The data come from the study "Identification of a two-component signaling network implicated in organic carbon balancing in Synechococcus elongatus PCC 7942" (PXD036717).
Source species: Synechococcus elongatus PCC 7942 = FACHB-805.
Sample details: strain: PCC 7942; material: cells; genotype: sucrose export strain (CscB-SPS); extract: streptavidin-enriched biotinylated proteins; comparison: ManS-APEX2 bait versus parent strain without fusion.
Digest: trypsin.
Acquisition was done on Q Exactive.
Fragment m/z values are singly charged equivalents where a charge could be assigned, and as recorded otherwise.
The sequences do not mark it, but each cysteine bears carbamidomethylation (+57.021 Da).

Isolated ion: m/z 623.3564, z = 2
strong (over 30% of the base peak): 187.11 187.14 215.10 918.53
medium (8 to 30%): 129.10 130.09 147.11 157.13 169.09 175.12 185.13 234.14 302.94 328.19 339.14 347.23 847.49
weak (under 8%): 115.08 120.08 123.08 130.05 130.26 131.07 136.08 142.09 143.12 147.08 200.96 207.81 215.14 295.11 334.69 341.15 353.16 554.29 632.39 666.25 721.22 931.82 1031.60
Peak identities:
147.11,y1 +K
234.14,y2 +S
347.23,y3 +L
632.39,y6 +TLA
847.49,y8 +SQ
918.53,y9 +A
1031.60,y10 +L
215.10,b2 +DV
328.19,b3 +L
129.10,y1-H2O
130.09,y1-NH3
187.11,a2
157.13,internal-LA-CO
185.13,internal-LA
187.14,internal-TL-CO
215.14,internal-TL
Peptide matches:
#1 DVLASQTLALSK, probability 0.99
Theoretical neutral mass: 1244.6976 Da
Precursor mass error: +0.5 ppm
Protein match: 3-isopropylmalate dehydratase large subunit (leuC, Q31LZ1)
Protein positions: 152-163
Species: Synechococcus elongatus
Neutral mass: 1244.698 Da